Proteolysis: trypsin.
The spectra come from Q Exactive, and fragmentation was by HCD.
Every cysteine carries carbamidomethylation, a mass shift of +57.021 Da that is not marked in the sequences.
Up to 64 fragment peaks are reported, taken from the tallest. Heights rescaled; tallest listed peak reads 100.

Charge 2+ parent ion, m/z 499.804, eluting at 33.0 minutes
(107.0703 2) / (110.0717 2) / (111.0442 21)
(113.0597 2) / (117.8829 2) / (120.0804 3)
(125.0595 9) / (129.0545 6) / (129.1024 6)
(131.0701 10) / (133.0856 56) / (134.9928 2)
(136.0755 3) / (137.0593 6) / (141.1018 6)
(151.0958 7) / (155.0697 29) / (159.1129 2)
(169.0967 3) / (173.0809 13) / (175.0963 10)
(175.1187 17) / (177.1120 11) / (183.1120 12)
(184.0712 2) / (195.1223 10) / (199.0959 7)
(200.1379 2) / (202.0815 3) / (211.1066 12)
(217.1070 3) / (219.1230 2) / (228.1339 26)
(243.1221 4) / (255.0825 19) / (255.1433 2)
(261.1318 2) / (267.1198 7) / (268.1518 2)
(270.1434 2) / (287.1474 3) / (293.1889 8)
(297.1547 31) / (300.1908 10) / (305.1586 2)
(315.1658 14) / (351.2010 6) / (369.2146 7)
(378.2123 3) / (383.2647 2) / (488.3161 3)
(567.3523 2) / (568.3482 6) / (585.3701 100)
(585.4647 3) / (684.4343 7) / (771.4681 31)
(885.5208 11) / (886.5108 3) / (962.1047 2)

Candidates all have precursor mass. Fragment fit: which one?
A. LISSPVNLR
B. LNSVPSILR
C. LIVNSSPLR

Option B: LNSVPSILR.

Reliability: very strong, 99%
Peak annotations: 585.3701 y5; 771.4681 y7; 297.1547 b3-H2O; 228.1339 b2; 175.1187 y1; 315.1658 b3; 211.1066 b2-NH3; 885.5208 y8; 293.1889 y5++; 684.4343 y6; 568.3482 y5-NH3; 488.3161 y4; 202.0815 internal NS; 200.1379 a2; 184.0712 internal NS-H2O